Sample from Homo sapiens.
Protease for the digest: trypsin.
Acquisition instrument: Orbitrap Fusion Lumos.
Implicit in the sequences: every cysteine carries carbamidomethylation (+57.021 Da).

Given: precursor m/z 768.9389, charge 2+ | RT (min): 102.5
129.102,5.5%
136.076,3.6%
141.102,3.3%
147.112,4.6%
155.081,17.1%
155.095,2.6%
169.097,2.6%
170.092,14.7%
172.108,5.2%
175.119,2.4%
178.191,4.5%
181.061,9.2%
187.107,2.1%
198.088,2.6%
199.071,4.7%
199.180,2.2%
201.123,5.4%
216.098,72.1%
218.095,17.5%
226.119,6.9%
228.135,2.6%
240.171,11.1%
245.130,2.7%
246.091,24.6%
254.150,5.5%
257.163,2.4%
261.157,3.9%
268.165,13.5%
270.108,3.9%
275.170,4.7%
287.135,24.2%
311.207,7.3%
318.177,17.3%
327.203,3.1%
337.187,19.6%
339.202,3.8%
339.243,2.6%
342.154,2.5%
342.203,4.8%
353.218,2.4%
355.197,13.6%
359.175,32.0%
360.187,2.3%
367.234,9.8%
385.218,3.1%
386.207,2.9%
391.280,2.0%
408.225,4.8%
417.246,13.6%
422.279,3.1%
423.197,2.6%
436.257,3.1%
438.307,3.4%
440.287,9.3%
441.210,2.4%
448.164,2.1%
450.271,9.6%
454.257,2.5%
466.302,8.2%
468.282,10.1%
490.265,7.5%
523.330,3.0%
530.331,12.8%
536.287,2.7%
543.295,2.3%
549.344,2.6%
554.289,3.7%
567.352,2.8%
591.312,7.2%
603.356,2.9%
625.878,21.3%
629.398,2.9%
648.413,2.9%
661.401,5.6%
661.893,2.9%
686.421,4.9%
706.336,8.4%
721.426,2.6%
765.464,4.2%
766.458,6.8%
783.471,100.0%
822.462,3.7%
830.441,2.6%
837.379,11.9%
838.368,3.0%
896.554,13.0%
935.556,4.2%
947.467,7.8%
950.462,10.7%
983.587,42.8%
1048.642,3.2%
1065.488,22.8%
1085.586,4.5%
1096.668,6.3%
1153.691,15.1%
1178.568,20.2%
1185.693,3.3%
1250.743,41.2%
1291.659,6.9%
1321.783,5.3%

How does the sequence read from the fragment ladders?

With m/z 768.9389 and charge 2+, the precursor has a neutral mass of 1535.863 Da.

y series, reading in from the C-terminus, initial value water plus a proton (19.018):
y1 147.112: +128.094 = K
y2 261.157: +114.045 = N
y3 318.177: +57.020 = G
y4 417.246: +99.069 = V
y5 530.331: +113.085 = L/I
y6 629.398: +99.067 = V
y7 686.421: +57.023 = G
y8 783.471: +97.050 = P
y9 896.554: +113.083 = L/I
y10 983.587: +87.033 = S
y11 1096.668: +113.081 = L/I
y12 1153.691: +57.023 = G
y13 1250.743: +97.052 = P
y14 1321.783: +71.040 = A
The last y ion falls 215.09 short of MH+, which corresponds to a gap consistent with N + T, or Q + S

Stepping through the b ions from the N-terminus, beginning from a proton (1.007):
b2 216.098: +215.091 = a gap consistent with N + T, or Q + S
b3 287.135: +71.037 = A
b5 441.210: +154.075 = a gap consistent with G + P
b6 554.289: +113.079 = L/I

Sequence with mass gaps: <gap 215.091>APGLSLPGVLVGNK. Read L as L or I.

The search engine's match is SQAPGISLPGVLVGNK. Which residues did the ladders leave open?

SQ weighs 215.091, for the gap of 215.091.
The whole peptide comes to 1535.867 Da, against 1535.863 measured.

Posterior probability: 0.99
Identified fragments: y1 147.112, y2 261.157, y3 318.177, y4 417.246, y5 530.331, y6 629.398, y7 686.421, y8 783.471, y9 896.554, y10 983.587, y11 1096.668, y12 1153.691, y13 1250.743, y13++ 625.878, y14 1321.783, y14++ 661.401, b2 216.098, b3 287.135, b5 441.210, b6 554.289, y1-H2O 129.102, b2-H2O 198.088, b2-NH3 199.071, b3-NH3 270.108, b5-H2O 423.197, b6-H2O 536.287, internal AP-CO 141.102, internal PG 155.081, internal AP 169.097, internal IS 201.123, internal APG 226.119, internal PGV 254.150, internal PGI 268.165, internal APGI 339.202, internal PGIS 355.197, internal LPGV 367.234, internal PGVLV 466.302, internal PGISL 468.282